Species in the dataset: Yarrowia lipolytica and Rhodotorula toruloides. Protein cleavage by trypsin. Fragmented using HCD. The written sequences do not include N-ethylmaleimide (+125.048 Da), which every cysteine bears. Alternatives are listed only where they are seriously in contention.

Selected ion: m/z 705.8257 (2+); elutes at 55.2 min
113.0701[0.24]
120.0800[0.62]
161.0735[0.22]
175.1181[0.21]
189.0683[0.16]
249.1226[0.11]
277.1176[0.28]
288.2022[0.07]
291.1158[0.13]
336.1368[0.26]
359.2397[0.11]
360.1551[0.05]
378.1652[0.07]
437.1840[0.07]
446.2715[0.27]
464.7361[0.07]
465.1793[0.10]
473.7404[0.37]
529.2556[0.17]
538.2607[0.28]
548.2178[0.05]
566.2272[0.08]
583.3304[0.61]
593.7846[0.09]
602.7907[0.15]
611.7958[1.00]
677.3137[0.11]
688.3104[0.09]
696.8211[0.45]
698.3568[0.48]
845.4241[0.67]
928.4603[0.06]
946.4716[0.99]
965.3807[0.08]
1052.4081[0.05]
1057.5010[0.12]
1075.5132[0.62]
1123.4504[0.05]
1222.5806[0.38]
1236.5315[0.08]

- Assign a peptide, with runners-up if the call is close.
  GMFETFDHSAIR (99%)

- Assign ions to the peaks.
  175.1181 y1 +R | 288.2022 y2 +I | 359.2397 y3 +A | 446.2715 y4 +S | 583.3304 y5 +H | 698.3568 y6 +D | 845.4241 y7 +F | 946.4716 y8 +T | 473.7404 y8(2+) | 1075.5132 y9 +E | 538.2607 y9(2+) | 1222.5806 y10 +F | 611.7958 y10(2+) | 677.3137 y11(2+) +M | 189.0683 b2 +GM | 336.1368 b3 +F | 465.1793 b4 +E | 566.2272 b5 +T | 965.3807 b8 +FDH | 1052.4081 b9 +S | 1123.4504 b10 +A | 1236.5315 b11 +I | 928.4603 y8-H2O | 464.7361 y8-H2O(2+) | 1057.5010 y9-H2O | 529.2556 y9-H2O(2+) | 602.7907 y10-H2O(2+) | 548.2178 b5-H2O | 161.0735 a2 | 437.1840 a4 | 696.8211 precursor-H2O(2+) | 249.1226 TF internal | 277.1176 FE internal | 360.1551 FET-H2O internal | 378.1652 FET internal | 120.0800 imm. F

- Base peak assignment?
  The peak at m/z 611.7958 is the ion y10(2+), which here means the last 10 residues (FETFDHSAIR), charge 2+.

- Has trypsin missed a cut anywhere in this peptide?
  None.

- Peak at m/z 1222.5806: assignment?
  That peak, m/z 1222.5806, is y10: the last 10 residues (FETFDHSAIR), charge 1+.

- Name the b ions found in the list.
  b2, b3, b4, b5, b8, b9, b10 and b11.